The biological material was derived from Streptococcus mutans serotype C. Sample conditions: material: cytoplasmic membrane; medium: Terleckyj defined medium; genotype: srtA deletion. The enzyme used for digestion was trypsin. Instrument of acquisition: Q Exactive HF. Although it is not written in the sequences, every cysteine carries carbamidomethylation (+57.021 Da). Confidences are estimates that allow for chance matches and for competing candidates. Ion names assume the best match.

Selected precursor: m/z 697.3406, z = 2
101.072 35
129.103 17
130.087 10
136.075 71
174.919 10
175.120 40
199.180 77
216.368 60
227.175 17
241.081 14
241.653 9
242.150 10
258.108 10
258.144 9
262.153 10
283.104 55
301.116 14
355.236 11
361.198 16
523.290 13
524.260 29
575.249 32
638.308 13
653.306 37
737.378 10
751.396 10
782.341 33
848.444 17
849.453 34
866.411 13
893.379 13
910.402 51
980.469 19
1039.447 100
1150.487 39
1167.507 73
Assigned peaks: y7 at 1039.45 | a2 at 199.18 | y8 at 1167.51 | Imm-Y at 136.08 | y6 at 910.40 | y1 at 175.12 | y8-NH3 at 1150.49 | y4 at 653.31 | Imm-Q at 101.07 | y5 at 782.34 | y8-H2O++ at 575.25 | y3 at 524.26 | b2 at 227.18 | y2 at 361.20 | y6-NH3 at 893.38 | b3 at 355.24 | internal QE at 258.11 | internal LQ at 242.15
Call: ILQEQEEYWR
Confidence: confident, 99%
Chemical formula: C63H92N16O20
Calculated mass: 1392.6674 Da
Precursor mass error: -0.5 ppm
Matched intensity: 67%
Cleavages seen: 8 of 9
Protein: Gramicidin S synthetase (SMU_1341c, Q8DTJ6)
Position in protein: 996-1005
Measured neutral mass: 1392.667 Da